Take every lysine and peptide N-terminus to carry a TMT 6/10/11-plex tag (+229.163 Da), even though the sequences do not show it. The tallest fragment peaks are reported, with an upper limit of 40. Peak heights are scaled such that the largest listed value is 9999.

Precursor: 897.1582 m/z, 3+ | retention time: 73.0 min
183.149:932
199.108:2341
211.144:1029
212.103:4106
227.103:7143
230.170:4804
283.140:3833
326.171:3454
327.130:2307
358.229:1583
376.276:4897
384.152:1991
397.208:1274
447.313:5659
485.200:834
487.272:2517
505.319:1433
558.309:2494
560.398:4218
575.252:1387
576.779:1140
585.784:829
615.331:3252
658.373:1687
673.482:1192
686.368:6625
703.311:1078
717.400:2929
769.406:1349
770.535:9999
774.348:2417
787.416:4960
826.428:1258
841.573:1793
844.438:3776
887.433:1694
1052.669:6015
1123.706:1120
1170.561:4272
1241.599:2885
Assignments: 770.535 -> y5, 227.103 -> PE internal, 686.368 -> b5, 1052.669 -> y8, 447.313 -> y2, 787.416 -> b6, 376.276 -> y1, 230.170 -> intact tag, 1170.561 -> b10, 560.398 -> y3, 212.103 -> PN internal, 283.140 -> APN internal, 844.438 -> b7, 326.171 -> PEV internal, 615.331 -> b4, 1241.599 -> b11, 487.272 -> b2, 558.309 -> b3, 199.108 -> PE-CO internal, 327.130 -> PND internal, 384.152 -> GPND internal, 841.573 -> y6, 658.373 -> a5, 358.229 -> b1, 769.406 -> b6-H2O, 397.208 -> APEV internal, 826.428 -> b7-H2O, 673.482 -> y4, 1123.706 -> y9, 211.144 -> PL internal, 183.149 -> PL-CO internal
Possible identities:
1. QEAGATGPNDAPEVAPNAPLLAK (99%)
Elemental formula: C112[13C]8H195N29[15N]2O38
Calculated monoisotopic mass: 2688.4488 Da
Error: +1.5 ppm
Cleavages seen: 17 of 22
Organism: Drosophila melanogaster
Measured neutral mass: 2688.453 Da
Residues whose order the peaks leave open: P8-D10, P12-V14, P16-N17

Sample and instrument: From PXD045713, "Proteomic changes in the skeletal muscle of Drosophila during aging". organism=Drosophila melanogaster. Experimental condition: run type: fraction series; strain: w1118; material: thorax (skeletal muscle), male; mixed conditions: age 1 week and 8 weeks; fraction: 11. Protease: trypsin. Instrument: Orbitrap Fusion, HCD.